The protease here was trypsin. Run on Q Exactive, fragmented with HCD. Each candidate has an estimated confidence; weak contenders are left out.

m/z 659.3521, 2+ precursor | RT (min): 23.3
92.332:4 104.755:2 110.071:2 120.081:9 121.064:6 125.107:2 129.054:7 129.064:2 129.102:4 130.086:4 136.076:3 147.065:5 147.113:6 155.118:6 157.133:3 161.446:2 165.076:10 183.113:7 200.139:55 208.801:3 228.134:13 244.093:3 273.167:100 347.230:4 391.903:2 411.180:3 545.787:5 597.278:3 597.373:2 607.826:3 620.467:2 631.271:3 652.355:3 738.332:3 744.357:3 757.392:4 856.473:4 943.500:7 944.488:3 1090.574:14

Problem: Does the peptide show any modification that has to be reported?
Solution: Yep: carbamidomethylation on C6.

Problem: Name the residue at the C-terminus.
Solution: Lysine (K)

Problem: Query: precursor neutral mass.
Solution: With 1.00728 as the proton mass, (m/z − 1.00728) × 2 = 1316.690 Da.

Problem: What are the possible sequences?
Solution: NIFSVC(+57.02)HISLK (0.99)

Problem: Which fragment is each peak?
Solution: Imm-H = 110.071, Imm-F = 120.081, y1-H2O = 129.102, y1-NH3 = 130.086, y1 = 147.113, a2 = 200.139, b2 = 228.134, y3 = 347.230, int(C(+57.02)HI) = 411.180, y9^2 = 545.787, y5 = 597.373, y7 = 856.473, y8 = 943.500, y9 = 1090.574

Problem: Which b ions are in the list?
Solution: b2.